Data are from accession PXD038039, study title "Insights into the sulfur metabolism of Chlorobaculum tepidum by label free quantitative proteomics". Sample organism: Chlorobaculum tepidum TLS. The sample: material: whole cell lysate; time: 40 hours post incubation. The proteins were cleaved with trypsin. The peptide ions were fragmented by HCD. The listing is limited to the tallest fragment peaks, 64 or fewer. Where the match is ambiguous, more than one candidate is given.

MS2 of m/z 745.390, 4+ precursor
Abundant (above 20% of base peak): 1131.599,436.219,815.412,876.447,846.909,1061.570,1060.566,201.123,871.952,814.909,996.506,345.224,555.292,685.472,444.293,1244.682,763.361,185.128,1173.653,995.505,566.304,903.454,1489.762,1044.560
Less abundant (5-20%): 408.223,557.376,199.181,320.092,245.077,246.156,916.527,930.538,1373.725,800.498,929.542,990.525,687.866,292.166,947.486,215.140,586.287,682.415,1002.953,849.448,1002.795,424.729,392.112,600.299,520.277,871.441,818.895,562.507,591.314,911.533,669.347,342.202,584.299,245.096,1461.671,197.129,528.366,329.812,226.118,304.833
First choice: YKDLQDIIAILGM(+15.99)DELSDEDKLVVAR
Confidence: confident
Modified residues: oxidation on M13
Calculated mass: 2977.5318 Da
Share of listed intensity explained: 64%
Bond coverage: 19 of 25
Source protein: ATP synthase subunit beta 2 (atpD2, Q8KAC9)
Location: 370-395
Species: Chlorobaculum tepidum
Order taken from the database: Y1-K2, D3-L4, Q5-D6, G12-D14, A25-R26
Fragment matches: 246.156 is y2 | 345.224 is y3 | 444.293 is y4 | 557.376 is y5 | 685.472 is y6 | 800.498 is y7 | 929.542 is y8 | 1044.560 is y9 | 1131.599 is y10 | 566.304 is y10(2+) | 1244.682 is y11 | 1373.725 is y12 | 846.909 is y15(2+) | 903.454 is y16(2+) | 995.505 is y18(2+) | 292.166 is b2 | 520.277 is b4 | 763.361 is b6 | 876.447 is b7 | 1060.566 is b9 | 1173.653 is b10 | 911.533 is y8-H2O | 814.909 is y15-CH4SO(2+) | 185.128 is int(IA) | 201.123 is int(LS) | 245.077 is int(DE) | 320.092 is int(GM(+15.99)D) | 342.202 is int(DII) | 392.112 is int(M(+15.99)DE) | 815.412 is y15-CH4SO(2+) M+1 | 930.538 is y8 M+1 | 1061.570 is b9 M+1